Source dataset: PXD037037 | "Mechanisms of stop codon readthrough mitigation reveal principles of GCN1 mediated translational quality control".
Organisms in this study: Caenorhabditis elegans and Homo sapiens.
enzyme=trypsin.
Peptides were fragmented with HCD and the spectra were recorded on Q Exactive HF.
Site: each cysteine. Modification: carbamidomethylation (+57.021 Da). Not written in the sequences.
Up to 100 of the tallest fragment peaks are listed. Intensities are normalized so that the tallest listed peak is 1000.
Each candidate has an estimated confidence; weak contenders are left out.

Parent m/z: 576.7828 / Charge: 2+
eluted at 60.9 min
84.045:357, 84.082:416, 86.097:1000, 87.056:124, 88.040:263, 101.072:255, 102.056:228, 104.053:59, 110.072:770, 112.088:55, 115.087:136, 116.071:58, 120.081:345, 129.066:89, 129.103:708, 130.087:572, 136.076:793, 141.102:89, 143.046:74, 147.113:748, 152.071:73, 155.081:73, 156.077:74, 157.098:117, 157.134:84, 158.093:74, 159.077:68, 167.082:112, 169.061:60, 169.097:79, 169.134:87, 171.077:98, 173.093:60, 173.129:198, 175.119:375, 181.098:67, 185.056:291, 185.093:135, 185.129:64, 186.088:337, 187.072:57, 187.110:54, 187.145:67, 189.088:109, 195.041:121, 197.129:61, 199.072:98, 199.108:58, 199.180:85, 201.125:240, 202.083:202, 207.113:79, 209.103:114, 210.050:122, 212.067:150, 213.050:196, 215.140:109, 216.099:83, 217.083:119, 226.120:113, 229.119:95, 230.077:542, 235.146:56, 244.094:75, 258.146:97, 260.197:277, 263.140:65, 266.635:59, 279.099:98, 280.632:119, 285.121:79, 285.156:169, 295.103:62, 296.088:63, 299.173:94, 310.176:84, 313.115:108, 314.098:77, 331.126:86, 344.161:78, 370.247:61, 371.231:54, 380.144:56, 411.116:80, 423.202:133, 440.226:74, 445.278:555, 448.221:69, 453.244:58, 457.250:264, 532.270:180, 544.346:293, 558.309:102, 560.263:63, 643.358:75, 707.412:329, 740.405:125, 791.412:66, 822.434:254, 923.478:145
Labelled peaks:
147.113  y1
260.197  y2
445.278  y4
544.346  y5
707.412  y6
822.434  y7
923.478  y8
230.077  b2
331.126  b3
129.103  y1-H2O
130.087  y1-NH3
370.247  y3-H2O
371.231  y3-NH3
453.244  y8-H2O^2+
212.067  b2-H2O
213.050  b2-NH3
313.115  b3-H2O
314.098  b3-NH3
88.040  a1
202.083  a2
285.156  internal VGQ
299.173  internal GQI
380.144  internal TDY
448.221  internal YVGQ
84.045  imm Q-NH3
84.082  imm K-NH3
86.097  imm L/I
87.056  imm N
101.072  imm Q
136.076  imm Y
Assignment: DNTDYVGQIK
Match probability: 99%
Mods: none
Precursor error: +4.5 ppm
Matched intensity: 52%
Cleavages seen: 7 of 9
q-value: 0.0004
Protein's organism: Caenorhabditis elegans
Precursor neutral mass: 1151.551 Da
Residues whose order the peaks leave open: D1-N2, G7-Q8